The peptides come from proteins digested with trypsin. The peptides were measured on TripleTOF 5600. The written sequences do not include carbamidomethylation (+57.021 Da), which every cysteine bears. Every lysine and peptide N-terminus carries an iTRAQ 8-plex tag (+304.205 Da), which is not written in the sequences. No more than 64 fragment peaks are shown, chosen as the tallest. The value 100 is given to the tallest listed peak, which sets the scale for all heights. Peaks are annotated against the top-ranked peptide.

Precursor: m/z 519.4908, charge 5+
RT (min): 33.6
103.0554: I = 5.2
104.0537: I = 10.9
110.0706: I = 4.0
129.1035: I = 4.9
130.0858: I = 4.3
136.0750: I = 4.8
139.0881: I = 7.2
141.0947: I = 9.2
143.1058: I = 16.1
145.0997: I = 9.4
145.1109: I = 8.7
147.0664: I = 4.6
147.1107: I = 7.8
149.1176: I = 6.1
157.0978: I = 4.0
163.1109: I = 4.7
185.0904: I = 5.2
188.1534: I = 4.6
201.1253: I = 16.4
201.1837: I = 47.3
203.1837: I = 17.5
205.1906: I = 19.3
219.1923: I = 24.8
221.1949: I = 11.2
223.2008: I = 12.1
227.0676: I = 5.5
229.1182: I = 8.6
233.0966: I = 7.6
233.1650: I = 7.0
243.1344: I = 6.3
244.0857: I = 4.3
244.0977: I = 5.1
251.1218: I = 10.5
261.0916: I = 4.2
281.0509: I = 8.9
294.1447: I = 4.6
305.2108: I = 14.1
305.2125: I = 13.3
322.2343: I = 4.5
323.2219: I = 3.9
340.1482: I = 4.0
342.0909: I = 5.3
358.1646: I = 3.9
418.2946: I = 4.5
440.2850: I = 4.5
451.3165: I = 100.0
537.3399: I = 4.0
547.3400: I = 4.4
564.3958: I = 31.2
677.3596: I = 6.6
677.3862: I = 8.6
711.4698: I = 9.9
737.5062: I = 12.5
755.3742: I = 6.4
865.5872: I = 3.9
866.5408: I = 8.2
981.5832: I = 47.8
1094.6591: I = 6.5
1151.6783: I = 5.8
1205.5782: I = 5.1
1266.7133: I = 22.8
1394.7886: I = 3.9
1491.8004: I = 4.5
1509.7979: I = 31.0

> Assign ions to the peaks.
451.3165 = y1; 564.3958 = y2; 711.4698 = y3; 737.5062 = b1; 866.5408 = b2; 981.5832 = b3; 1094.6591 = b4; 1151.6783 = b5; 1266.7133 = b6; 1394.7886 = b7; 1509.7979 = b8; 1491.8004 = b8-H2O; 229.1182 = internal DL; 233.0966 = internal EM-CO; 243.1344 = internal LE; 261.0916 = internal EM; 104.0537 = M immonium; 305.2108 = tag ion

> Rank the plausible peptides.
1. KEDLGDQDLEMFLK - 0.99

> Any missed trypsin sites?
Missed cleavages: 1; C-terminal to K1.

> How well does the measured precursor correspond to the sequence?
The error is -2.3 ppm relative to the theoretical m/z of 519.4920.

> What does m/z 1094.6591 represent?
The identity of the m/z 1094.6591 peak is b4: the first 4 residues (KEDL), charge 1+.